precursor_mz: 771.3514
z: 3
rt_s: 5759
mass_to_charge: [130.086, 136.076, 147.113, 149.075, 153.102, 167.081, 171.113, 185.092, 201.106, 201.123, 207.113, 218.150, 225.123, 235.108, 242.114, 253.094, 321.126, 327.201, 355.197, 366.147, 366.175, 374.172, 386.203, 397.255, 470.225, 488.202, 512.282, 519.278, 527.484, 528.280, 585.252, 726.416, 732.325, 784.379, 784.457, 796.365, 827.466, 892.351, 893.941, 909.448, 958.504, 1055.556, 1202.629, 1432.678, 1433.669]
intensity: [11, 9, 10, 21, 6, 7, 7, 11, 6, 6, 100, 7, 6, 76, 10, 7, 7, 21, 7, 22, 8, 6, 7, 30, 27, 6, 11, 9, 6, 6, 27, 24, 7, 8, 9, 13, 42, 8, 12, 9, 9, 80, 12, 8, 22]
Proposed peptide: SFMC(+57.02)PSGIDDFPMTTIDHIK
Probability correct: 0.99
Modified residues: carbamidomethylation on C4
Chemical formula: C101H154N24O32S3
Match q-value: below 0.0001
Order not fixed by the main ion series: S1-F2, P5-I8, T15-I16, H18-I19
Peak identities:
* 130.086 = y1-NH3
* 147.113 = y1
* 167.081 = PS-H2O internal
* 171.113 = GI internal
* 185.092 = PS internal
* 207.113 = a2
* 235.108 = b2
* 242.114 = PSG internal
* 253.094 = DH internal
* 355.197 = y6-NH3++
* 366.147 = b3
* 366.175 = IDH internal
* 397.255 = y3
* 470.225 = PSGID internal
* 512.282 = y4
* 519.278 = y9-H2O++
* 528.280 = y9++
* 585.252 = PSGIDD internal
* 726.416 = y6
* 827.466 = y7
* 893.941 = y16++
* 958.504 = y8
* 1055.556 = y9
* 1202.629 = y10
* 1432.678 = y12

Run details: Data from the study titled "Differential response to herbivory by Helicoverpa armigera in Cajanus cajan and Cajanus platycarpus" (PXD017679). This one is from Cajanus cajan. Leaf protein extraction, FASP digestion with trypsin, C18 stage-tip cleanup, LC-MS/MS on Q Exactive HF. Recorded for this sample: material: leaf. The digestion used trypsin. Instrument used: Q Exactive HF.